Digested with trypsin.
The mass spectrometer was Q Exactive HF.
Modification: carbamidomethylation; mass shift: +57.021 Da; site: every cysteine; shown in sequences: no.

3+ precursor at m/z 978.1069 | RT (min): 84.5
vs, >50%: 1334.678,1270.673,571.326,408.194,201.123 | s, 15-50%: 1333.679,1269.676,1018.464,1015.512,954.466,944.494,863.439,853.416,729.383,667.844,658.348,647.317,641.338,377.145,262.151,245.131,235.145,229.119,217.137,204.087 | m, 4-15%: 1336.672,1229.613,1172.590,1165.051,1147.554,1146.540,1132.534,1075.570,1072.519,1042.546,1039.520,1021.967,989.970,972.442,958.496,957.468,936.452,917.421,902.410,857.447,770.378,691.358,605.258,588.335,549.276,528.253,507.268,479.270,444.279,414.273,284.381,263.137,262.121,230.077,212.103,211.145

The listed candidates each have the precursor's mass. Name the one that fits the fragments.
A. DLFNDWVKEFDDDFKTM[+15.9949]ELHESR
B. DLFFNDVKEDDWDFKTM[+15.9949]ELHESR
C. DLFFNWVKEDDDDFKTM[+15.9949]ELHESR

It is A, DLFNDWVKEFDDDFKTM[+15.9949]ELHESR.

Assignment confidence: 99%
Interpreted peaks: y(2) 262.15, y(4) 528.25, y(5) 641.34, y(6) 770.38, y(7) 917.42, y(8) 1018.46, y(10)++ 647.32, y(16)++ 1021.97, b(2) 229.12, b(5) 605.26, b(9) 1147.55, y(7)-CH4SO 853.42, y(8)-CH4SO 954.47, a(2) 201.12, precursor-NH3+++ 972.44, internal FND 377.15
Probable co-eluting peptide: MLYVIPFSM[+15.9949]GPIGSPLSK, charge 2, m/z 977.02; its peaks: b(2) 245.13, b(3) 408.19, y(4) 444.28, y(6) 588.34, y(13) 1333.68